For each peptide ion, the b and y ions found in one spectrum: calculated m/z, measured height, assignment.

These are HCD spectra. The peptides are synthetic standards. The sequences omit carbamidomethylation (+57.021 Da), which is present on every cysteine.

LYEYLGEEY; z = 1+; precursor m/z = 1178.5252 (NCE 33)
182.08 6 y1
277.15 82 b2
311.12 6 y2
406.20 100 b3
440.17 1 y3
497.19 2 y4
569.26 23 b4
610.27 6 y5
682.34 3 b5
739.37 3 b6
773.34 2 y6
868.41 2 b7
902.38 1 y7
997.45 1 b8

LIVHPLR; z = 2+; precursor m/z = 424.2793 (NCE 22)
175.12 4 y1
227.18 51 b2
261.66 34 y4^2+
311.20 100 y5^2+
326.24 9 b3
367.74 27 y6^2+
385.26 54 y3
463.30 15 b4
522.31 56 y4
621.38 90 y5
734.47 3 y6

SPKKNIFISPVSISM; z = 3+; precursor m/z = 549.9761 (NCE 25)
150.06 60 y1
157.10 2 b3^2+
185.09 3 b2
237.09 100 y2
313.19 2 b3
334.71 1 b6^2+
350.17 3 y3
408.24 2 b7^2+
437.21 1 y4
464.78 3 b8^2+
508.30 7 b9^2+
555.32 1 b5
556.83 4 b10^2+
606.36 29 b11^2+
633.33 1 y6
649.88 79 b12^2+
668.41 3 b6
706.42 58 b13^2+
732.42 2 y13^2+
749.94 42 b14^2+
815.48 1 b7
928.56 6 b8
1015.59 7 b9
1298.75 1 b12

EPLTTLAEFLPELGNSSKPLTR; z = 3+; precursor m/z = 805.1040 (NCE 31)
175.12 5 y1
227.10 20 b2
276.17 4 y2
340.19 12 b3
441.23 2 b4
486.30 34 y4
536.81 12 y10^2+
601.33 5 y11^2+
614.40 5 y5
649.86 94 y12^2+
655.37 3 b6
701.43 7 y6
706.40 21 y13^2+
726.40 4 b7
779.93 11 y14^2+
788.46 7 y7
844.45 11 y15^2+
855.45 8 b8
879.97 16 y16^2+
902.51 10 y8
936.51 7 y17^2+
959.53 37 y9
987.04 8 y18^2+
1002.51 5 b9
1037.56 5 y19^2+
1072.61 16 y10
1115.60 2 b10
1201.65 8 y11
1298.71 100 y12
1411.79 8 y13
1558.86 3 y14
1687.90 2 y15

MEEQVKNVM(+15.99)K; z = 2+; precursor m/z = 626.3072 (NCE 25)
147.11 23 y1
261.09 48 b2
294.15 23 y2
390.13 23 b3
393.22 8 y3
431.74 8 y7^2+
479.74 3 b8^2+
496.27 100 y8^2+
507.26 31 y4
518.19 24 b4
553.25 7 b9^2+
560.79 32 y9^2+
617.26 25 b5
635.35 53 y5
734.42 29 y6
745.35 6 b6
859.40 6 b7
862.48 21 y7
958.47 23 b8
991.52 29 y8
1105.50 22 b9
1120.57 7 y9

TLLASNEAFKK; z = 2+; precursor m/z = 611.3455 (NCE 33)
147.11 6 y1
215.14 100 b2
275.21 12 y2
328.22 20 b3
368.70 1 y6^2+
399.26 3 b4
412.22 6 y7^2+
422.28 14 y3
447.74 8 y8^2+
486.29 1 b5
493.31 12 y4
504.28 27 y9^2+
560.82 5 y10^2+
622.36 5 y5
729.38 1 b7
736.40 9 y6
800.41 1 b8
823.43 43 y7
894.47 69 y8
1007.55 71 y9
1120.64 1 y10

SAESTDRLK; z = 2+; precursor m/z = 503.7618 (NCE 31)
147.11 35 y1
159.08 90 b2
260.20 4 y2
288.12 19 b3
360.21 8 y6^2+
416.30 17 y3
424.73 41 y7^2+
460.25 36 y8^2+
531.32 9 y4
632.37 31 y5
719.40 100 y6
747.33 16 b7
848.45 91 y7
860.41 6 b8

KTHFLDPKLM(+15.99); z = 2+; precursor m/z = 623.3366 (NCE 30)
166.05 17 y1
230.15 3 b2
279.14 22 y2
367.21 6 b3
484.27 7 b8^2+
504.29 100 y4
508.77 27 y8^2+
514.28 7 b4
540.81 11 b9^2+
559.29 10 y9^2+
619.31 5 y5
627.36 5 b5
732.40 10 y6
742.39 56 b6
879.46 13 y7
967.54 8 b8
1016.52 4 y8
1080.62 1 b9
1117.57 11 y9

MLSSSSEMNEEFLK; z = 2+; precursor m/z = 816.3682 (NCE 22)
147.11 17 y1
245.13 46 b2
260.20 9 y2
332.16 14 b3
694.31 30 y12^2+
779.39 12 y6
910.43 17 y7
1039.48 13 y8
1126.51 49 y9
1213.54 16 y10
1300.57 39 y11
1387.60 100 y12

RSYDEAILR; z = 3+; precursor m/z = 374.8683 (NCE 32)
175.12 100 y1
244.14 7 b2
288.20 42 y2
401.29 28 y3
407.20 14 b3
472.32 20 y4
522.23 44 b4
651.27 12 b5
722.31 4 b6